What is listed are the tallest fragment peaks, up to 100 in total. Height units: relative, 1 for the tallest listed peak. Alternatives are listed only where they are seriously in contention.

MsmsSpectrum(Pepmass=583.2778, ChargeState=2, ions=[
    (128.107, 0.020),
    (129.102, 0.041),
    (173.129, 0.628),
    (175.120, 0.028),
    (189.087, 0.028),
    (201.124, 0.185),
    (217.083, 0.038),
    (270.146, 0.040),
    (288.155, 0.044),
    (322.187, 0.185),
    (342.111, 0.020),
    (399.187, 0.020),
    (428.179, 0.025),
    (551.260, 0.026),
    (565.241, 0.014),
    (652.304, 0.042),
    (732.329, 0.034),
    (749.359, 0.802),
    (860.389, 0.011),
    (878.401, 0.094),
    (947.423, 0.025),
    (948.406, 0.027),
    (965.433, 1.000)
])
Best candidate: TVSEPTNDFR
Confidence in the match: 0.99
Formula: C49H76N14O19
Monoisotopic mass: 1164.5411 Da
Share of listed intensity explained: 97%
Backbone bonds with an ion: 7 of 9
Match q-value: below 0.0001
From protein: Uncharacterized protein LOC113495986 (LOC113507796, A0A7E5X040)
Residues: 155-164
Precursor neutral mass: 1164.541 Da
Order not fixed by the main ion series: T1-V2, N7-D8
Identified fragments: 173.129 (a2), 175.120 (y1), 189.087 (int. SE-CO), 201.124 (b2), 217.083 (int. SE), 270.146 (b3-H2O), 288.155 (b3), 322.187 (y2), 399.187 (b4-H2O), 428.179 (int. PTND), 551.260 (y4), 652.304 (y5), 732.329 (y6-NH3), 749.359 (y6), 860.389 (y7-H2O), 878.401 (y7), 947.423 (y8-H2O), 948.406 (y8-NH3), 965.433 (y8)

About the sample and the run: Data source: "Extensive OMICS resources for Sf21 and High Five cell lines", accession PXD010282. Organisms in this study: Spodoptera frugiperda and Trichoplusia ni. Recorded for this sample: strain: High Five; material: cells; extract: tryptic peptides, high pH reversed-phase prefractionated; method: MaxQuant Andromeda peak list, HCD FTMS. The protease used was trypsin. Processing: isotope clusters collapsed and converted to charge 1; other peaks left as measured.